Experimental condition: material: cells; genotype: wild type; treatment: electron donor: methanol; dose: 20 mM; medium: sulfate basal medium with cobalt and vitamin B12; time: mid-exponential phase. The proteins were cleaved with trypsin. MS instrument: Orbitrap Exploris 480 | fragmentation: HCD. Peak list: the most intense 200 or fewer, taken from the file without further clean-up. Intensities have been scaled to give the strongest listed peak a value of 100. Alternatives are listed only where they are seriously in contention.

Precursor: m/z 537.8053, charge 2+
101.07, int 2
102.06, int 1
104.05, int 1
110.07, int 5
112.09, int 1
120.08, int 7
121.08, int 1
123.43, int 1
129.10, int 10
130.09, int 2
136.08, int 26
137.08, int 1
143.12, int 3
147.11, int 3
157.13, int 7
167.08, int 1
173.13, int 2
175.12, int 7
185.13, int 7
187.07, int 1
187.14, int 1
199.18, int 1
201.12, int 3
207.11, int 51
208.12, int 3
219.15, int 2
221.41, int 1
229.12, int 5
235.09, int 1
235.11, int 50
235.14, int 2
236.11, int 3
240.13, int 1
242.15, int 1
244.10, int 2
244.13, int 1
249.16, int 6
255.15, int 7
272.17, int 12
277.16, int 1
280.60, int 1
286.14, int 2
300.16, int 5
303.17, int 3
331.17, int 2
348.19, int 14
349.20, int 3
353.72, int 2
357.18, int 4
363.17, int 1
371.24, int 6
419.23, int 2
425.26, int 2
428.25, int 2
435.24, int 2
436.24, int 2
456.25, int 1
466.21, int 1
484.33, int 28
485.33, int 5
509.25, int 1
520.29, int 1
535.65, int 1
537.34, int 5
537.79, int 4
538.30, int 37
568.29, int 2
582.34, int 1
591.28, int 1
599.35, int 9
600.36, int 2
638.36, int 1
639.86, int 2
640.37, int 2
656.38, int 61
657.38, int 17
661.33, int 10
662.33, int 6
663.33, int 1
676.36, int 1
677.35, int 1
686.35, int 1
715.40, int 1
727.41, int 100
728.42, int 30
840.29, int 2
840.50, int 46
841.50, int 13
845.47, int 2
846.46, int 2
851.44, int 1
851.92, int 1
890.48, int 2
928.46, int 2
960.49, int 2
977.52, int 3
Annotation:
immonium R-NH3: 112.09
immonium Y: 136.08
immonium Y isotope: 137.08
internal IA-CO: 157.13
y1: 175.12
internal IA: 185.13
internal DI-CO: 201.12
a2: 207.11
a2 isotope: 208.12
internal DI: 229.12
b2: 235.11
b2 isotope: 236.11
internal IAG: 242.15
internal AGD: 244.10
internal YI-CO: 249.16
y2-NH3: 255.15
y2: 272.17
internal YI: 277.16
internal GDI: 286.14
b3: 348.19
b3 isotope: 349.20
internal IAGD: 357.18
y3: 371.24
b4: 419.23
y4: 484.33
y4 isotope: 485.33
b6: 591.28
y5: 599.35
y5 isotope: 600.36
y6-H2O: 638.36
y6: 656.38
y6 isotope: 657.38
b7-H2O: 686.35
y7: 727.41
y7 isotope: 728.42
y8: 840.50
y8 isotope: 841.50
Match: AYIAGDIVPR
How sure: 99%
Mass error: +8.5 ppm; Share of listed intensity explained: 77%; Precursor neutral mass: 1073.596 Da